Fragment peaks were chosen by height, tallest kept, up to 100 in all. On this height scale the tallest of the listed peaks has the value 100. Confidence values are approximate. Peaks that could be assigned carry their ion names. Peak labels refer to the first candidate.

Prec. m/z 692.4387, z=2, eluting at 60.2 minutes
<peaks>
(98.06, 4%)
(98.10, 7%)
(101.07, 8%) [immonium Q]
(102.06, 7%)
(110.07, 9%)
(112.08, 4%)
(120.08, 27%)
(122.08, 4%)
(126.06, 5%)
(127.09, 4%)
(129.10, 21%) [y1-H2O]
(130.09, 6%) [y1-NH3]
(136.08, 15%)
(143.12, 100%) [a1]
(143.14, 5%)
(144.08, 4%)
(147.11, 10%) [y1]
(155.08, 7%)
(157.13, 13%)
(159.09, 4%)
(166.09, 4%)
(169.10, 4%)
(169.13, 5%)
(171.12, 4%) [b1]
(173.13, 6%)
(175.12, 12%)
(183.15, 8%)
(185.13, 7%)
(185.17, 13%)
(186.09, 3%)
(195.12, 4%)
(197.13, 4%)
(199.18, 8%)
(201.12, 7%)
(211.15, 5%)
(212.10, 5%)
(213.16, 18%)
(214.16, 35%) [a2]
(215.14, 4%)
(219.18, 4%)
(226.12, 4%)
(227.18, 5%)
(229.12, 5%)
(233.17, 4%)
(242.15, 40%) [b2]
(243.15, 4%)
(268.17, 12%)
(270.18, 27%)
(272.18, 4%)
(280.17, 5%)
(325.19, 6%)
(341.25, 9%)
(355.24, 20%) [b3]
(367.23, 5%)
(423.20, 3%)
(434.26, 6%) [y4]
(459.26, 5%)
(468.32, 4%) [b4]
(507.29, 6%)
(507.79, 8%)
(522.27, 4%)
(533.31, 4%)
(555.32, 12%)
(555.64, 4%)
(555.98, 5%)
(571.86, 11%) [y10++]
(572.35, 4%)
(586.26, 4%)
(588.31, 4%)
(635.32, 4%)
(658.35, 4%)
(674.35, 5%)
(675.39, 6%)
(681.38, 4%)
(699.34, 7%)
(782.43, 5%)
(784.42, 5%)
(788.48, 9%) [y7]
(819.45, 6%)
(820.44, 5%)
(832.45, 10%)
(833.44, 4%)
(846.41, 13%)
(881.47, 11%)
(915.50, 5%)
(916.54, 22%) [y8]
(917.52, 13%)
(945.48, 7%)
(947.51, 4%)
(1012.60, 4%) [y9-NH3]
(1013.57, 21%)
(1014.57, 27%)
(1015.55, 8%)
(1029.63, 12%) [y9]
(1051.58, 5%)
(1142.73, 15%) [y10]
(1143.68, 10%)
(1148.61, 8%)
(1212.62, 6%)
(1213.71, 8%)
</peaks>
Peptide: [+57.0215]-LALIQLQISSIK
How sure: 0.80
Observed mass: 1382.863 Da

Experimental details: Sample from Homo sapiens. Conditions of this sample: material: kidney biopsy, formalin-fixed paraffin-embedded; clinical group: focal segmental glomerulosclerosis (children). Protein digestion was performed with trypsin. These are HCD spectra acquired on Q Exactive HF.